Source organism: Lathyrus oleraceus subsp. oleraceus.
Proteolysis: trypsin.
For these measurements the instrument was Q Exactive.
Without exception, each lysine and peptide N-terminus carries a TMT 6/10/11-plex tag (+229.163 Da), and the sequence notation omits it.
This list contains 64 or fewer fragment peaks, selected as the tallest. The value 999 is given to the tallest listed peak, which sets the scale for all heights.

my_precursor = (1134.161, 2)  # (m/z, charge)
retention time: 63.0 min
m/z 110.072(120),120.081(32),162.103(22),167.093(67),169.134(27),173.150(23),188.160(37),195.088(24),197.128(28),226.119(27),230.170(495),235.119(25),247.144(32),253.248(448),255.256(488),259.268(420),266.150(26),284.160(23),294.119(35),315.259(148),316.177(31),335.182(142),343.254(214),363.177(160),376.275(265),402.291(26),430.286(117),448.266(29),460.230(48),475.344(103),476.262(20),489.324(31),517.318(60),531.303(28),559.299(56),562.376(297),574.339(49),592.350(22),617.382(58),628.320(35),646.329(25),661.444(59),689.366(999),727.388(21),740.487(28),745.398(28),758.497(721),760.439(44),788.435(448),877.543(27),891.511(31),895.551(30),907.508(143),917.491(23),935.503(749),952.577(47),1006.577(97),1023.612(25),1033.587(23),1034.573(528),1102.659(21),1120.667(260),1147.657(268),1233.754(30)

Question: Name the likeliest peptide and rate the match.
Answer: LSSGDVFVIPAGHPVSVK
Conf.: 0.99

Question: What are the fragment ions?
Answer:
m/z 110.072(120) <immonium H>,120.081(32) <immonium F>,162.103(22) <unknown>,167.093(67) <internal GH-CO>,169.134(27) <internal PV-CO>,173.150(23) <unknown>,188.160(37) <unknown>,195.088(24) <internal GH>,197.128(28) <internal PV>,226.119(27) <internal PAG>,230.170(495) <tag ion>,235.119(25) <internal HP>,247.144(32) <internal VF>,253.248(448) <unknown>,255.256(488) <unknown>,259.268(420) <unknown>,266.150(26) <internal PVS-H2O>,284.160(23) <internal PVS>,294.119(35) <unknown>,315.259(148) <a1>,316.177(31) <unknown>,335.182(142) <unknown>,343.254(214) <b1>,363.177(160) <internal PAGH>,376.275(265) <y1>,402.291(26) <a2>,430.286(117) <b2>,448.266(29) <unknown>,460.230(48) <internal PAGHP>,475.344(103) <y2>,476.262(20) <unknown>,489.324(31) <a3>,517.318(60) <b3>,531.303(28) <unknown>,559.299(56) <internal PAGHPV>,562.376(297) <y3>,574.339(49) <b4>,592.350(22) <unknown>,617.382(58) <y10++>,628.320(35) <unknown>,646.329(25) <unknown>,661.444(59) <y4>,689.366(999) <b5>,727.388(21) <unknown>,740.487(28) <y5-H2O>,745.398(28) <unknown>,758.497(721) <y5>,760.439(44) <a6>,788.435(448) <b6>,877.543(27) <y6-H2O>,891.511(31) <unknown>,895.551(30) <y6>,907.508(143) <a7>,917.491(23) <b7-H2O>,935.503(749) <b7>,952.577(47) <y7>,1006.577(97) <a8>,1023.612(25) <y8>,1033.587(23) <unknown>,1034.573(528) <b8>,1102.659(21) <y9-H2O>,1120.667(260) <y9>,1147.657(268) <b9>,1233.754(30) <y10>

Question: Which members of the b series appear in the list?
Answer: b1, b2, b3, b4, b5, b6, b7, b8 and b9.

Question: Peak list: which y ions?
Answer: y1, y2, y3, y4, y5, y6, y7, y8, y9 and y10.

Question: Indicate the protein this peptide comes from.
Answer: Cupin type-1 domain-containing protein (KIW84_056125, A0A9D5AGJ1, Pisum sativum), residues 359 to 376.